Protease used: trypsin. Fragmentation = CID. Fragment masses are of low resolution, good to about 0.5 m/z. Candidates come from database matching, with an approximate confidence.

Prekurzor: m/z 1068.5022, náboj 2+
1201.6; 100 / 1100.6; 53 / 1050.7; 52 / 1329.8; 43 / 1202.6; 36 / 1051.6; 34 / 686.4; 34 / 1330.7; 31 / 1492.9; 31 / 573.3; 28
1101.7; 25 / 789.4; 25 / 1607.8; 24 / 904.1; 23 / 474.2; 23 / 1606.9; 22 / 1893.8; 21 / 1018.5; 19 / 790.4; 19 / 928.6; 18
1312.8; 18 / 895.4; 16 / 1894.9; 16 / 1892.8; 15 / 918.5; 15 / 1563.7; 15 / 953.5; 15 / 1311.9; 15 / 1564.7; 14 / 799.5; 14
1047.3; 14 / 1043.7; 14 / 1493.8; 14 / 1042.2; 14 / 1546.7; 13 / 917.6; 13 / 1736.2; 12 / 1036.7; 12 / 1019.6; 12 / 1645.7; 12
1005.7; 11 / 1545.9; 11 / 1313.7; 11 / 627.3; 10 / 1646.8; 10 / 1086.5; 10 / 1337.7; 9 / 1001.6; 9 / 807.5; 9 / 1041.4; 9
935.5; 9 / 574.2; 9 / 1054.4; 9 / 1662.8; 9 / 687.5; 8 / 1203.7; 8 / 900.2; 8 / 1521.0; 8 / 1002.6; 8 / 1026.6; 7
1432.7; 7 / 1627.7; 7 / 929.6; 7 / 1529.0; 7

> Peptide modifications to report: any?
None to report.

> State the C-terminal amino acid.
The residue is lysine (K).

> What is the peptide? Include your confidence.
ETVAENYQTGDELLVDDPK (confidence 0.99)

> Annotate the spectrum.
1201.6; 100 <y11> / 1100.6; 53 <y10> / 1050.7; 52 <?> / 1329.8; 43 <y12> / 1202.6; 36 <y11 isotope> / 1051.6; 34 <?> / 686.4; 34 <y6> / 1330.7; 31 <y12 isotope> / 1492.9; 31 <y13> / 573.3; 28 <y5>
1101.7; 25 <y10 isotope> / 789.4; 25 <b7-18> / 1607.8; 24 <y14 isotope> / 904.1; 23 <y16^2+> / 474.2; 23 <y4> / 1606.9; 22 <y14> / 1893.8; 21 <b17 isotope> / 1018.5; 19 <b9-18> / 790.4; 19 <?> / 928.6; 18 <y8>
1312.8; 18 <?> / 895.4; 16 <?> / 1894.9; 16 <?> / 1892.8; 15 <b17> / 918.5; 15 <b8-17> / 1563.7; 15 <b14> / 953.5; 15 <y17^2+> / 1311.9; 15 <?> / 1564.7; 14 <b14 isotope> / 799.5; 14 <y7>
1047.3; 14 <?> / 1043.7; 14 <y9> / 1493.8; 14 <y13 isotope> / 1042.2; 14 <?> / 1546.7; 13 <b14-17> / 917.6; 13 <?> / 1736.2; 12 <?> / 1036.7; 12 <?> / 1019.6; 12 <b9-18 isotope> / 1645.7; 12 <?>
1005.7; 11 <?> / 1545.9; 11 <?> / 1313.7; 11 <?> / 627.3; 10 <b6-17> / 1646.8; 10 <?> / 1086.5; 10 <?> / 1337.7; 9 <b12> / 1001.6; 9 <?> / 807.5; 9 <b7> / 1041.4; 9 <?>
935.5; 9 <b8> / 574.2; 9 <y5 isotope> / 1054.4; 9 <?> / 1662.8; 9 <b15> / 687.5; 8 <y6 isotope> / 1203.7; 8 <?> / 900.2; 8 <?> / 1521.0; 8 <?> / 1002.6; 8 <?> / 1026.6; 7 <y9-17>
1432.7; 7 <b13-18> / 1627.7; 7 <?> / 929.6; 7 <y8 isotope> / 1529.0; 7 <?>

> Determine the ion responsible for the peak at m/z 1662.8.
The signal at m/z 1662.8 corresponds to b15, namely the first 15 residues (ETVAENYQTGDELLV), charge 1+.

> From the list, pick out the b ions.
b7, b8, b12, b14, b15 and b17.

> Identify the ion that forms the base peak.
The ion observed at m/z 1201.6 is y11. It represents the last 11 residues (TGDELLVDDPK), charge 1+.

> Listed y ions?
y4, y5, y6, y7, y8, y9, y10, y11, y12, y13, y14, y16 and y17.